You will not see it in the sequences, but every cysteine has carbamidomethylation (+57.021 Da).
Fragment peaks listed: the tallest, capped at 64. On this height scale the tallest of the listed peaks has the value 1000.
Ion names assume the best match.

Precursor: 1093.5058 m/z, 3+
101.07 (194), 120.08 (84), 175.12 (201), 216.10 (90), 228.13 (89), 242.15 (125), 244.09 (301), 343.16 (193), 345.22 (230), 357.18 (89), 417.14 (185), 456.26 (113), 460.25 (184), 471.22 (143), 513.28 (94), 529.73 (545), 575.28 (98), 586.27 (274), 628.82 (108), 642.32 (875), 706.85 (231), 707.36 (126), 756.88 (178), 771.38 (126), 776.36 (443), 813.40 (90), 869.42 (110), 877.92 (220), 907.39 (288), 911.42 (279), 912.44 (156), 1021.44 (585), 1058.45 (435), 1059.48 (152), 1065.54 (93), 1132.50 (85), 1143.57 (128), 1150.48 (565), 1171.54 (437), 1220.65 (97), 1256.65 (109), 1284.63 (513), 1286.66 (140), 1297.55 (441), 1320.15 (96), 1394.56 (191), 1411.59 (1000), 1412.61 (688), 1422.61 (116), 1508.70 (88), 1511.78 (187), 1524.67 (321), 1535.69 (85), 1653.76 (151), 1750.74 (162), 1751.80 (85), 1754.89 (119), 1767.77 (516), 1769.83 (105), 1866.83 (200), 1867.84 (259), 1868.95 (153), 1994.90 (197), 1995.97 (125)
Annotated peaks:
- 175.12: y1
- 345.22: y3
- 460.25: y4
- 575.28: y5
- 776.36: y7
- 907.39: y8
- 1021.44: y9
- 1150.48: y10
- 1297.55: y11
- 1411.59: y12
- 1524.67: y13
- 1767.77: y15
- 1866.83: y16
- 1994.90: y17
- 244.09: b3
- 513.28: b5
- 642.32: b6
- 911.42: b9
- 1058.45: b10
- 529.73: b10^2
- 1171.54: b11
- 586.27: b11^2
- 1284.63: b12
- 706.85: b13^2
- 813.40: b15^2
- 877.92: b16^2
- 1394.56: y12-NH3
- 1750.74: y15-NH3
- 869.42: b16-NH3^2
- 216.10: a3
- 228.13: QV internal
- 242.15: LQ internal
- 343.16: VNE internal
- 357.18: NEI internal
- 417.14: PGDM[+15.9949] internal
- 456.26: GRIE internal
- 471.22: QVNE internal
- 101.07: Q immonium
- 120.08: F immonium
- 1867.84: y16 iso1
Sequence: ADGRIEPGDM[+15.9949]LLQVNEINFENMSNDDAVR [98%]
Mods: oxidation on M10
Chemical formula: C135H216N40O51S2
Theoretical neutral mass: 3277.4980 Da
Explained intensity: 77%
Source protein: Segment polarity protein dishevelled homolog DVL-3 (DVL3, Q92997)
Taxon: Homo sapiens
Measured neutral mass: 3277.496 Da

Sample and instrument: Sample: Homo sapiens. Sample details: strain: HEK293; material: immunoprecipitated FLAG-DVL3 gel band from cells; genotype: FLAG-DVL3 overexpression; extract: TiO2 phosphopeptide enrichment; method: nanoLC-MS/MS DDA HCD, 65 min gradient. Proteins were cut into peptides with trypsin. Note that fragmentation was by HCD.